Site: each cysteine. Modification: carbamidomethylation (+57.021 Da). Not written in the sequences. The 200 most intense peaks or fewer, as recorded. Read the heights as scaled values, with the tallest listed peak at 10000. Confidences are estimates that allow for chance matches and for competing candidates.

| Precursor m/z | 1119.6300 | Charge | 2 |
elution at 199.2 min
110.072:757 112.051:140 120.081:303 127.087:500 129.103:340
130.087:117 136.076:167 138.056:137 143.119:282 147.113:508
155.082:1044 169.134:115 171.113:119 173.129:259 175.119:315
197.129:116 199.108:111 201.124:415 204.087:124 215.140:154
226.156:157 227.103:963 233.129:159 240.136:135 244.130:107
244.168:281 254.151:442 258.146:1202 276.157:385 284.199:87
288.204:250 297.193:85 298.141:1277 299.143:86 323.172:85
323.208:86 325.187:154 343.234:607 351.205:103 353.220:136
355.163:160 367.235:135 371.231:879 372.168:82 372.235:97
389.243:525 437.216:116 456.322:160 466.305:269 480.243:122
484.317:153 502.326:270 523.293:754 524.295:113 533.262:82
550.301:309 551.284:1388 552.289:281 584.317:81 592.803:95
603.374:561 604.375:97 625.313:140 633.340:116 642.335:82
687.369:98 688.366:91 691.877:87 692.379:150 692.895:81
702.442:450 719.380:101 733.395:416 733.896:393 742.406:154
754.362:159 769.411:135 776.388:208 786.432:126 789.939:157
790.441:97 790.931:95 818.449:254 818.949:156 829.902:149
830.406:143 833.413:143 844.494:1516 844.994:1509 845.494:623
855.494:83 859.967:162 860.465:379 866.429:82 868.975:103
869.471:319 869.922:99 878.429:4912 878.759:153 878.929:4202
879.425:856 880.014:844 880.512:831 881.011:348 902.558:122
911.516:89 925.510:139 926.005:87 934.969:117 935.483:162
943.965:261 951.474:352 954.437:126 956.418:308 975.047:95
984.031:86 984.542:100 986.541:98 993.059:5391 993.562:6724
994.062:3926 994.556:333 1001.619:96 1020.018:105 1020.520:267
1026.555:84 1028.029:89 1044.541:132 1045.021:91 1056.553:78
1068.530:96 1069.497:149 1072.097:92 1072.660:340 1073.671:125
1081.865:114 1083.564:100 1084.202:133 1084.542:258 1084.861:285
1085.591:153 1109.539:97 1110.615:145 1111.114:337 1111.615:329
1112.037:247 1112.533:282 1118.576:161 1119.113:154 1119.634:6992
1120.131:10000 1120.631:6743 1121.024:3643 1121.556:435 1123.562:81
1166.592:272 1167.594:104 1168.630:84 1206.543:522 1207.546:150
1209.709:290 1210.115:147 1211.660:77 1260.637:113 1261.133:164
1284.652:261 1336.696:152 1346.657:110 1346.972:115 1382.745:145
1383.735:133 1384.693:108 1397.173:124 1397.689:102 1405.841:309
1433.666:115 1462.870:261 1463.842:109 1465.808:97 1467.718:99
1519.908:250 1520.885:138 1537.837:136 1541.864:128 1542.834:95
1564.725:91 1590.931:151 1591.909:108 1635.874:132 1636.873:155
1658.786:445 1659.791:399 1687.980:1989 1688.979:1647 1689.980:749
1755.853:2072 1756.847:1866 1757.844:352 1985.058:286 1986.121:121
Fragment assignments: 147.113 = y1+, 276.157 = y2+, 389.243 = y3+, 502.326 = y4+, 603.374 = y5+, 702.442 = y6+, 902.558 = y8+, 1001.619 = y9+, 1072.660 = y10+, 1209.709 = y11+, 1405.841 = y13+, 1462.870 = y14+, 1519.908 = y15+, 1590.931 = y16+, 1687.980 = y17+, 844.494 = y17++, 880.014 = y18++, 993.059 = y20++, 155.082 = b2+, 254.151 = b3+, 351.205 = b4+, 480.243 = b5+, 551.284 = b6+, 719.380 = b8+, 776.388 = b9+, 833.413 = b10+, 1166.592 = b13+, 1336.696 = b15+, 1635.874 = b18+, 818.449 = b18++, 868.975 = b19++, 925.510 = b20++, 129.103 = y1-H2O+, 130.087 = y1-NH3+, 258.146 = y2-H2O+, 371.231 = y3-H2O+, 484.317 = y4-H2O+, 859.967 = b19-H2O++, 127.087 = a2+, 226.156 = a3+, 323.208 = a4+, 523.293 = a6+, 1110.615 = precursor-H2O++, 1111.114 = precursor-NH3++, 1119.634 = precursor++, 143.119 = int. AV-CO, 169.134 = int. PV-CO, 171.113 = int. AV, 173.129 = int. VT-CO, 197.129 = int. PV, 199.108 = int. PE-CO, 201.124 = int. VT, 215.140 = int. TL, 227.103 = int. PE, 240.136 = int. APA, 298.141 = int. PEA, 110.072 = Imm-H, 299.143 = int. PEA iso1, 372.235 = y3-H2O+ iso1, 524.295 = a6+ iso1, 552.289 = b6+ iso1, 604.375 = y5+ iso1, 818.949 = b18++ iso1, 844.994 = y17++ iso1, 845.494 = y17++ iso2, 880.512 = y18++ iso1, 881.011 = y18++ iso2, 926.005 = b20++ iso1, 993.562 = y20++ iso1, 994.062 = y20++ iso2, 994.556 = y20++ iso3, 1073.671 = y10+ iso1, 1111.615 = precursor-NH3++ iso1, 1120.131 = precursor++ iso1, 1120.631 = precursor++ iso2, 1167.594 = b13+ iso1, 1636.873 = b18+ iso1, 1688.979 = y17+ iso1, 1689.980 = y17+ iso2
Sequences that fit:
#1 GPVPEAPAGGPVHAVTVVTLLEK: 99%
Elemental formula: C102H168N26O30; Theoretical neutral mass: 2237.2420 Da; Error: +1.6 ppm; Intensity explained: 66%; Source protein: Caveolae-associated protein 3 (CAVIN3, Q969G5); Protein positions: 9-31; Species: Homo sapiens; Residues the ladder does not order: G1-P2, P11-V12, T16-V17

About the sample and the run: The sample analysed here came from Homo sapiens. Sample conditions: material: cells; extract: HLA class I bound peptides (immunoprecipitation); fraction: SCX fraction 3. The data were collected using HCD fragmentation.